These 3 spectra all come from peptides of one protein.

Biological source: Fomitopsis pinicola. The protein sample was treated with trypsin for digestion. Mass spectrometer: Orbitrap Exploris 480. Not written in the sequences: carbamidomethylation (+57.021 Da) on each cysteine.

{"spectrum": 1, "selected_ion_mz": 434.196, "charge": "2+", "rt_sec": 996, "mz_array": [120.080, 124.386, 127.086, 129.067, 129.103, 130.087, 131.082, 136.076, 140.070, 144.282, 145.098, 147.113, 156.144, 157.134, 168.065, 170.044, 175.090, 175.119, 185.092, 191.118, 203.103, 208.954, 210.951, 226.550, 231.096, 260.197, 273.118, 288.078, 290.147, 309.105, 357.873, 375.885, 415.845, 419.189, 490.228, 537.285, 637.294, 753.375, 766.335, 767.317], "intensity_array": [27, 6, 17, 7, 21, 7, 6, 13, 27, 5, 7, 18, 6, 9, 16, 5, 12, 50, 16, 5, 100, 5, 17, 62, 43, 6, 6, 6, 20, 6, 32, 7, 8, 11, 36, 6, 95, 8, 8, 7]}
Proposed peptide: TEFAEDR (confidence 99%)
Assigned peaks: 175.119 y1; 290.147 y2; 419.189 y3; 490.228 y4; 637.294 y5; 766.335 y6; 231.096 b2; 273.118 y2-NH3; 203.103 a2; 120.080 imm. F

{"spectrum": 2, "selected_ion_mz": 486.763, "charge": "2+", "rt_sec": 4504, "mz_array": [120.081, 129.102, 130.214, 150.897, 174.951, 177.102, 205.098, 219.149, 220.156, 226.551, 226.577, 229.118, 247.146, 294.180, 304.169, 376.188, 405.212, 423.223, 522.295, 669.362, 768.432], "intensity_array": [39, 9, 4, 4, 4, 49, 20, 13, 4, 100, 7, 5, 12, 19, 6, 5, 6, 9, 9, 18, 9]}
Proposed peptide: GFVFVEFK (confidence 99%)
Assigned peaks: 294.180 y2; 423.223 y3; 522.295 y4; 669.362 y5; 768.432 y6; 205.098 b2; 304.169 b3; 129.102 y1-H2O; 405.212 y3-H2O; 177.102 a2; 219.149 FV-CO internal; 229.118 VE internal; 247.146 FV internal; 376.188 FVE internal; 120.081 imm. F

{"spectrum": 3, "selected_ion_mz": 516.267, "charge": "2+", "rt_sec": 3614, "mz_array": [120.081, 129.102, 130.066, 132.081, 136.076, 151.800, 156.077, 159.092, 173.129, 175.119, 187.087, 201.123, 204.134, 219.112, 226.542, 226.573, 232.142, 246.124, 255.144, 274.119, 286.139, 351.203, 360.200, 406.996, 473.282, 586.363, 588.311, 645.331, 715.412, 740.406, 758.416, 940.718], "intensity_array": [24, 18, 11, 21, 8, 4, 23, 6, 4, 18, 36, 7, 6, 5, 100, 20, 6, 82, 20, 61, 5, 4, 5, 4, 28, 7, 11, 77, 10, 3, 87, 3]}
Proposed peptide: SWLGDLQGR (confidence 99%)
Assigned peaks: 175.119 y1; 232.142 y2; 360.200 y3; 473.282 y4; 588.311 y5; 645.331 y6; 758.416 y7; 274.119 b2; 740.406 y7-H2O; 246.124 a2; 286.139 LGD internal; 159.092 imm. W

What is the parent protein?
Eukaryotic translation initiation factor 3 subunit B (PRT1, S8E830, Fomitopsis schrenkii).

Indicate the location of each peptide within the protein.
GFVFVEFK (87-94), SWLGDLQGR (151-159), TEFAEDR (697-703).

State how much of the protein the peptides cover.
24 of 741 residues; coverage 3%.